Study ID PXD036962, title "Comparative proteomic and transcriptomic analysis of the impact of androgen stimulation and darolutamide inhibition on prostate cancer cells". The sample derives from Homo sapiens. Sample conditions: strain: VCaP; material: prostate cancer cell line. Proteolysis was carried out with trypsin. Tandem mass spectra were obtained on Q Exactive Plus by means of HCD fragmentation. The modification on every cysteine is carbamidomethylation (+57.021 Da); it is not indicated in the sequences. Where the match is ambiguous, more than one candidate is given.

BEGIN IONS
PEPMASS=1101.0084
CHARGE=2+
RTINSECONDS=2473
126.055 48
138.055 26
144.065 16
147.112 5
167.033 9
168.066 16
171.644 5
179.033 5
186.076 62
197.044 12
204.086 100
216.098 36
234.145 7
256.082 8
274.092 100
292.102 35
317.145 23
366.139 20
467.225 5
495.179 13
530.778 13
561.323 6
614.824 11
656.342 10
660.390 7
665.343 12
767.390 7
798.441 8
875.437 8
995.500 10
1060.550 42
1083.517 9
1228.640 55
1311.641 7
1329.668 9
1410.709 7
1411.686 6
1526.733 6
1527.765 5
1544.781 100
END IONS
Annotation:
- 147.112: y1 +K
- 234.145: y2 +S
- 561.323: y5 +VLD
- 660.390: y6 +V
- 1060.550: y10
- 530.778: y10²⁺
- 1228.640: y12 +PA
- 614.824: y12²⁺
- 665.343: y13²⁺ +T
- 216.098: b2 +SQ
- 317.145: b3 +T
- 1311.641: b13
- 656.342: y13-H2O²⁺
- 467.225: b5-H2O
- 138.055: ox HexNAc fragment
- 144.065: ox HexNAc fragment
- 168.066: ox HexNAc-2H2O
- 186.076: ox HexNAc-H2O
- 204.086: ox HexNAc
- 274.092: ox NeuAc-H2O
- 292.102: ox NeuAc
- 366.139: ox HexHexNAc
- 1544.781: Y0
Proposed peptide: SQTPAPSSEVVLDSK with O-linked sugar of composition HexNAc1Hex1NeuAc1 (+656.228 Da); the site is not settled [90%]
Neutral mass: 2200.002 Da